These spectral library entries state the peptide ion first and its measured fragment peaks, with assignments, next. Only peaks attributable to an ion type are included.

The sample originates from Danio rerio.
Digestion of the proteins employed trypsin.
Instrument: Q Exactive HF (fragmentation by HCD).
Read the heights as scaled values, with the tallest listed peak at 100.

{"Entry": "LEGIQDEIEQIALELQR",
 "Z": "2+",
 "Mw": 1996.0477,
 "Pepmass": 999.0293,
 "moz": [175.12, 215.14, 243.13, 300.16, 416.26, 545.31, 658.39, 729.43, 785.37, 842.51, 970.57, 1099.61, 1212.70, 1341.74, 1456.77, 1584.83],
 "RelativeIntensity": [30.9, 26.5, 39.4, 59.2, 40.7, 51.2, 37.9, 95.0, 18.3, 43.2, 50.1, 100.0, 55.7, 37.1, 58.5, 52.9],
 "label": ["y1+", "a2+", "b2+", "b3+", "y3+", "y4+", "y5+", "y6+", "b7+", "y7+", "y8+", "y9+", "y10+", "y11+", "y12+", "y13+"]}
Reliability: 99%